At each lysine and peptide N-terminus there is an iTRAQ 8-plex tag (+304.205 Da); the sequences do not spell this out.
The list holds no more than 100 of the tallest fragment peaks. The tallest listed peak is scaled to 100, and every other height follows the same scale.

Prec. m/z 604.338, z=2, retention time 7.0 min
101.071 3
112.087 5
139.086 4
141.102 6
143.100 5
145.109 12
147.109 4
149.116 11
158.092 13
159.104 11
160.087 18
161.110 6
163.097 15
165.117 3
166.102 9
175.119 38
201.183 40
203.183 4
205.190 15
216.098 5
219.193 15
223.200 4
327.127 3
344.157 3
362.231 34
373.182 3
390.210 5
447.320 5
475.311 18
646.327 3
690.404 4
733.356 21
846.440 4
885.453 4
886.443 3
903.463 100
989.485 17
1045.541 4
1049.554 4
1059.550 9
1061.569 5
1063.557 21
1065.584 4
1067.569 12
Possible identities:
1) GISQQSGAR, probability 99%
Formula: C42[13C]7H86N17[15N]O17
Intensity explained: 31%
Bonds covered: 6 of 8
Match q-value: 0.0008
Order taken from the database: S6-A8
Annotated peaks: 175.119 y1, 362.231 b1, 733.356 y7, 475.311 b2, 158.092 y1-NH3, 390.210 y4, 216.098 int. SGA, 112.087 imm R-NH3, 447.320 a2, 690.404 b4, 846.440 y8, 101.071 imm Q, 646.327 y6, 344.157 int. SQQ, 373.182 y4-NH3

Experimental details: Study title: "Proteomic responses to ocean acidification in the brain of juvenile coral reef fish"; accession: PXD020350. The biological material was derived from Acanthochromis polyacanthus. Conditions of this sample: material: whole brain; time: juvenile, 5 weeks old; extract: protein, tryptic peptides, SCX fractionated; mixed channels: control and elevated CO2 (short-term, long-term, inter-generational) for sensitive and tolerant parental phenotypes. Protein digestion was performed with trypsin. Mass spectrometer used: Q Exactive HF.